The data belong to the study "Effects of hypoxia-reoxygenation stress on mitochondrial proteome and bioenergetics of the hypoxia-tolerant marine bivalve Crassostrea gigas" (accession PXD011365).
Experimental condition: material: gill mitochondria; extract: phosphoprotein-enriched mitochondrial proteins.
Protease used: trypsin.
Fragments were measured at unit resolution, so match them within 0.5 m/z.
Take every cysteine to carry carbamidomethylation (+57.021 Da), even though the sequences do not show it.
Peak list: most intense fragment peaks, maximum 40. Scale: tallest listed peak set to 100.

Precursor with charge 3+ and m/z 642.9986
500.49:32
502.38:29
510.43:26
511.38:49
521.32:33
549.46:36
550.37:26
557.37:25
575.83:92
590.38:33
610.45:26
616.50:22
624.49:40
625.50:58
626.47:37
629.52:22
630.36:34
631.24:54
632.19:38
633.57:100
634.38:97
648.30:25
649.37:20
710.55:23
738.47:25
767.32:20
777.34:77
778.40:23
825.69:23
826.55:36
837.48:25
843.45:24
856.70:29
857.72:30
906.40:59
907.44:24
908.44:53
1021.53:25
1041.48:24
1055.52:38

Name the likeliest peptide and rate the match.
LVEAHTSVALEEPFDAAK (prob. 99%)

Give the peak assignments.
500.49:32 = none
502.38:29 = b10-H2O²⁺
510.43:26 = y9²⁺
511.38:49 = b10²⁺
521.32:33 = none
549.46:36 = none
550.37:26 = none
557.37:25 = none
575.83:92 = b11²⁺
590.38:33 = none
610.45:26 = none
616.50:22 = none
624.49:40 = none
625.50:58 = none
626.47:37 = none
629.52:22 = none
630.36:34 = none
631.24:54 = none
632.19:38 = none
633.57:100 = none
634.38:97 = none
648.30:25 = y6
649.37:20 = none
710.55:23 = none
738.47:25 = b7
767.32:20 = none
777.34:77 = y7
778.40:23 = y7 13C
825.69:23 = none
826.55:36 = none
837.48:25 = b8
843.45:24 = none
856.70:29 = none
857.72:30 = y16²⁺
906.40:59 = y8
907.44:24 = none
908.44:53 = b9
1021.53:25 = b10
1041.48:24 = none
1055.52:38 = none

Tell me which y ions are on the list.
y6, y7, y8, y9 and y16.

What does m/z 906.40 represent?
m/z 906.40 represents y8, namely the last 8 residues (EEPFDAAK), charge 1+.

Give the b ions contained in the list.
b7, b8, b9, b10 and b11.